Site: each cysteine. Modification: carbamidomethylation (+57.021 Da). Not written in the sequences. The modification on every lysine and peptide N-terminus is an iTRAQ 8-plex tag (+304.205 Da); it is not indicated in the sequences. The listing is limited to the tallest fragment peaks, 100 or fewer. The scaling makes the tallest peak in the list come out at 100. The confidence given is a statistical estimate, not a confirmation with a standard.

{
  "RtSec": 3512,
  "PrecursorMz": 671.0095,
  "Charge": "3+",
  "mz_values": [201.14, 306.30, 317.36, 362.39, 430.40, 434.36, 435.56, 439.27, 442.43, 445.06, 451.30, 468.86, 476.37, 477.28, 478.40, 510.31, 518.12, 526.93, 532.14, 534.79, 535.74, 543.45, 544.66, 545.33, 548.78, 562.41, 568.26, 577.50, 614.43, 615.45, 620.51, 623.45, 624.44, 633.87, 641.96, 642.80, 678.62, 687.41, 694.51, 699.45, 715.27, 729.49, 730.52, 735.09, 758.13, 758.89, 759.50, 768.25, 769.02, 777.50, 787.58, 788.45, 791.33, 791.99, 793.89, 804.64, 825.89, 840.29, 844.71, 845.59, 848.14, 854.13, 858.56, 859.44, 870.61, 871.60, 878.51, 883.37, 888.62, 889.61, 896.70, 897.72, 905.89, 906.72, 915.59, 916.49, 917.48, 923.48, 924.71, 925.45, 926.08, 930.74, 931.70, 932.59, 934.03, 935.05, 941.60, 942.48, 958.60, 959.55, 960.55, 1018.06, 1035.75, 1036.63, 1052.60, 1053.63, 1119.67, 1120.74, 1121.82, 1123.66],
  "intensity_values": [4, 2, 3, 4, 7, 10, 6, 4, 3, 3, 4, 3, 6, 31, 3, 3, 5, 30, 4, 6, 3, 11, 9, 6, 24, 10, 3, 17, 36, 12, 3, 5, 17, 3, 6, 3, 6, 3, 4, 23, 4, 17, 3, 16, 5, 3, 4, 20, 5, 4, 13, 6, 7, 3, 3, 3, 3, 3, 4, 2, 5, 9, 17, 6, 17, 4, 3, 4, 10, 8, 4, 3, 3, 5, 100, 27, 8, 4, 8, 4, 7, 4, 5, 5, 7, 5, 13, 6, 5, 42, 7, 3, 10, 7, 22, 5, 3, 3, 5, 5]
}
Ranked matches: {"GDFYTAHGEDALLAAR": "99%"}
Modifications: only the fixed ones
Chemical formula: C82[13C]7H135N24[15N]O28
Monoisotopic mass: 2010.0114 Da
Bond coverage: 13 of 15
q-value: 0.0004
Protein match: DNA mismatch repair protein Msh2 (Msh2, P54275)
Observed mass: 2010.007 Da
Stretches of unproven order: A14-R16
Interpreted peaks: 317.36 y3, 362.39 b1, 430.40 y4, 477.28 b2, 478.40 b2 M+1, 526.93 y10^2, 543.45 y5, 548.78 b7^2, 562.41 y11^2, 577.50 b8^2, 614.43 y6, 615.45 y6 M+1, 624.44 b3, 694.51 y13^2, 699.45 b10^2, 729.49 y7, 730.52 y7 M+1, 735.09 b11^2, 768.25 y14^2, 787.58 b4, 788.45 b4 M+1, 858.56 y8, 859.44 y8 M+1, 870.61 b5-H2O, 871.60 b5-H2O M+1, 888.62 b5, 915.59 y9, 916.49 y9 M+1, 941.60 b6-H2O, 942.48 b6-H2O M+1, 959.55 b6, 960.55 b6 M+1, 1052.60 y10, 1053.63 y10 M+1, 1123.66 y11

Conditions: The sample was taken from Rattus rattus. Conditions of this sample: material: INS-1E insulinoma cells; strain: INS-1E. Digestion: trypsin. Instrument: LTQ Orbitrap Velos (fragmentation by CID). The fragment scans are low resolution (about ±0.5 m/z).